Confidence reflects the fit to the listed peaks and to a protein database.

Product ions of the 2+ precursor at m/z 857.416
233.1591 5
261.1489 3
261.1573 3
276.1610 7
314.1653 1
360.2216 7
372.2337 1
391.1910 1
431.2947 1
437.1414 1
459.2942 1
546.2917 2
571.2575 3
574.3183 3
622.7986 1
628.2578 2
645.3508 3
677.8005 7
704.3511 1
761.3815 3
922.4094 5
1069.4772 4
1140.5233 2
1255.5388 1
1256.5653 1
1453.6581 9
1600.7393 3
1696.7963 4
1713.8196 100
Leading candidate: LFVVDAFC(cam)GAN(deam)KDTR [0.70]
Assignments:
y2	276.16
y3	391.19
y8	922.41
y9	1069.48
y10	1140.52
y11	1255.54
y11++	628.26
y12++	677.80
y13	1453.66
y14	1600.74
b2	261.16
b3	360.22
b4	459.29
b5	574.32
b6	645.35
a2	233.16
precursor	1713.82

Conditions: Digestion was done with trypsin.